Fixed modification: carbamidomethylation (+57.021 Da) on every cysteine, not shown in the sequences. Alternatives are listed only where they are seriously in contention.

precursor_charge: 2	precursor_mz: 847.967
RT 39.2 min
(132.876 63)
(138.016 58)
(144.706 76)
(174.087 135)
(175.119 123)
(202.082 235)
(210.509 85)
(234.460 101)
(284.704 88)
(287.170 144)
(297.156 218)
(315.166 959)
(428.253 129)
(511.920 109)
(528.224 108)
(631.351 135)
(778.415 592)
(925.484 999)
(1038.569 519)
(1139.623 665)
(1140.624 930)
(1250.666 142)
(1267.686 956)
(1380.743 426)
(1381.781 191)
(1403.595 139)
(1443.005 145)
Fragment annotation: 175.119 = y1, 631.351 = y5, 778.415 = y6, 925.484 = y7, 1038.569 = y8, 1139.623 = y9, 1267.686 = y10, 1380.743 = y11, 202.082 = b2, 315.166 = b3, 428.253 = b4, 1250.666 = y10-NH3, 297.156 = b3-H2O, 174.087 = a2, 287.170 = a3, 1140.624 = y9 isotope
Ranking:
- NSLLQTLFFTNQLR (99%)
Monoisotopic mass: 1693.9152 Da; Matched intensity: 86%; Taxon: Homo sapiens; Residues whose order the peaks leave open: N1-S2, T10-L13

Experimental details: Sampled organism(s): Homo sapiens. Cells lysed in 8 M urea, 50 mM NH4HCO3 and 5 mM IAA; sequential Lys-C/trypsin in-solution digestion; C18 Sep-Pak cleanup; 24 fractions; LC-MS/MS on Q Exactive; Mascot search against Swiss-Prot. Tandem mass spectra were obtained by HCD.